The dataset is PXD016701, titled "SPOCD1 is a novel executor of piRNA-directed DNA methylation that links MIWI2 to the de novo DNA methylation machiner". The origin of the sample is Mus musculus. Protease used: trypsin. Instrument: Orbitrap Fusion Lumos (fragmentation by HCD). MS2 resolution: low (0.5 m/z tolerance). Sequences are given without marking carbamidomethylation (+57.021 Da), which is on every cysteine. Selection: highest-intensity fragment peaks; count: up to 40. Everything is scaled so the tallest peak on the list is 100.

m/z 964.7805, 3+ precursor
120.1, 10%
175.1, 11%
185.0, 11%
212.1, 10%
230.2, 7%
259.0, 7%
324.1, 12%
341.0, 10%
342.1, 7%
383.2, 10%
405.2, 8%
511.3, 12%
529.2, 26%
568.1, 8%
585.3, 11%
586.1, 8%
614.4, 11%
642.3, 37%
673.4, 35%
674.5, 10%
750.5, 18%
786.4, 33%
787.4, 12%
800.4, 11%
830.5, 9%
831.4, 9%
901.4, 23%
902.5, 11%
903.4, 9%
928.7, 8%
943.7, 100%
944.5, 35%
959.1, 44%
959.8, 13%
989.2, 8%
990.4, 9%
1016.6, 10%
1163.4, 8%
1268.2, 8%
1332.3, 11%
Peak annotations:
- 175.1: y1 +R
- 673.4: y6
- 786.4: y7 +I
- 901.4: y8 +D
- 1016.6: y9 +D
- 1163.4: y10 +F
- 830.5: y14 2+
- 943.7: y16 2+ +PE
- 1332.3: y22 2+
- 230.2: b2 +QT
- 383.2: y3-H2O
- 212.1: b2-H2O
- 341.0: b3-H2O
- 585.3: b5-H2O
- 989.2: b8-H2O
- 990.4: b8-NH3
- 750.5: b12-H2O 2+
- 959.1: p-H2O 3+
- 120.1: imm F
- 674.5: y6 M+1
- 787.4: y7 M+1
- 902.5: y8 M+1
Likeliest peptide: QTEEDCEDPERQVLFDDIGQSLIR
Conf.: 90%
Lower-ranked matches: none found
Modifications: only the fixed ones; Chemical formula: C120H190N34O47S; Mass error: -1.6 ppm; Matched intensity: 63%; Cleavages seen: 9 of 23; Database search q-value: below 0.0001; Taxon: Mus musculus; Order not fixed by the main ion series: Q1-T2, E3-D8, P9-E10, R11-L14, G19-I23